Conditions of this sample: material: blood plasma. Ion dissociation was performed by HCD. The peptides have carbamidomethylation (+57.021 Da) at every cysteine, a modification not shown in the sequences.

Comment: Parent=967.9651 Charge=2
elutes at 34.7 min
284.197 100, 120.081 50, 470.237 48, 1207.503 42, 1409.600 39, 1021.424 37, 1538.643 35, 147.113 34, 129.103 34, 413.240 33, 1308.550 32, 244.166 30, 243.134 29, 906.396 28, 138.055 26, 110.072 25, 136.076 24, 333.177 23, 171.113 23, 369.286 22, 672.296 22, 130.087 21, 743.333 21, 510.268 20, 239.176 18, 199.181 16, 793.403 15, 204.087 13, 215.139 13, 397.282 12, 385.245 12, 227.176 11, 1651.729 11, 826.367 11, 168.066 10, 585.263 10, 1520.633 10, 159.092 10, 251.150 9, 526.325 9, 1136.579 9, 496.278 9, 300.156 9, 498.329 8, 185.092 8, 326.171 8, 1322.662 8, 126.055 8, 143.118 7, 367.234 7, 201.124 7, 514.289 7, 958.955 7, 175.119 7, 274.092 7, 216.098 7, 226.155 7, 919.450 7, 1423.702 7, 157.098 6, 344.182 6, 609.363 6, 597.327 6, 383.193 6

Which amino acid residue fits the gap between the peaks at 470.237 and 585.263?
Gap: 115.026 | Match: aspartate (D) | Residue mass: 115.027

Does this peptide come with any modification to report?
No, none to report.

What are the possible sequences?
IGIIETTWDYASDHGEK
Confidence in the match: high, 99%

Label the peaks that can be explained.
110.072 immonium H | 129.103 y1-H2O | 130.087 y1-NH3 | 136.076 immonium Y | 143.118 a2 | 147.113 y1 | 159.092 immonium W | 171.113 b2 | 199.181 internal II-CO | 215.139 internal IE-CO | 227.176 internal II | 243.134 internal IE | 284.197 b3 | 326.171 internal IET-H2O | 333.177 y3 | 344.182 internal IET | 369.286 a4 | 397.282 b4 | 413.240 internal GIIE | 470.237 y4 | 498.329 a5 | 526.325 b5 | 585.263 y5 | 609.363 b6-H2O | 672.296 y6 | 743.333 y7 | 826.367 y14^2+ | 906.396 y8 | 958.955 parent-H2O^2+ | 1021.424 y9 | 1207.503 y10 | 1308.550 y11 | 1409.600 y12 | 1520.633 y13-H2O | 1538.643 y13 | 1651.729 y14

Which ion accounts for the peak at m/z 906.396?
The signal at m/z 906.396 is annotated y8: the last 8 residues (YASDHGEK), charge 1+.